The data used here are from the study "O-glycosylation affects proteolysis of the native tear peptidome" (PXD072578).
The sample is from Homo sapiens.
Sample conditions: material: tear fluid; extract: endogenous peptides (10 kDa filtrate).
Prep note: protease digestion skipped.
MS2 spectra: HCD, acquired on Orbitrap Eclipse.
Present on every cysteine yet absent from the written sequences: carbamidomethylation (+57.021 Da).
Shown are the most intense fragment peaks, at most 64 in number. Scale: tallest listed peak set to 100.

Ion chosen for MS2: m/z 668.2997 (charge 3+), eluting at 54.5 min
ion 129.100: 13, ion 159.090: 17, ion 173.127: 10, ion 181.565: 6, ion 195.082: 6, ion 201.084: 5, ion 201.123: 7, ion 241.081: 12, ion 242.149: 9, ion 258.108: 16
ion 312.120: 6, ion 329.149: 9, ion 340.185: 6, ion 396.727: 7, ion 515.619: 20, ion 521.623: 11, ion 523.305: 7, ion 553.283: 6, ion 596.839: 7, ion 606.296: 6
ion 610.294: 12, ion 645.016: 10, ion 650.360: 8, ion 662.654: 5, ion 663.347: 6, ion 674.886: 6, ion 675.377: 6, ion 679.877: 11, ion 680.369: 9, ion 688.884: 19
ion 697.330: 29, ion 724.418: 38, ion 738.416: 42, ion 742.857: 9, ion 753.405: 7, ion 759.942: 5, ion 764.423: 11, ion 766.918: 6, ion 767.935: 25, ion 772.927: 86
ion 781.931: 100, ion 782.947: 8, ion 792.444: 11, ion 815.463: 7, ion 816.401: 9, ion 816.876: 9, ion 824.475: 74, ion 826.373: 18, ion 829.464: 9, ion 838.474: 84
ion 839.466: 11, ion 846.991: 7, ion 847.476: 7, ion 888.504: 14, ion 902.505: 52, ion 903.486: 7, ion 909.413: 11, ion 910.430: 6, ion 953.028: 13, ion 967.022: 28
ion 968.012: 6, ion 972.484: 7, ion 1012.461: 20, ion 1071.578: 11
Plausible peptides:
1. ANWM(+15.99)CLAKWESGYNTR (confidence 0.90)
Modified residues: oxidation on M4; Formula: C87H127N25O26S2; Mass error: -2.6 ppm; Intensity explained: 12%; Bonds covered: 8 of 15; Protein match: Lysozyme C (LYZ, P61626); Position in protein: 44-59; Species: Homo sapiens; Measured neutral mass: 2001.877 Da; Order not shown by the fragments: A1-N2, W3-M4, C5-L6, A7-K8, Y13-R16
Fragment annotation:
- y4, 553.28
- y5, 610.29
- y6, 697.33
- y7, 826.37
- y8, 1012.46
- y10(2+), 606.30
- y12(2+), 742.86
- y14(2+), 909.41
- Imm-W, 159.09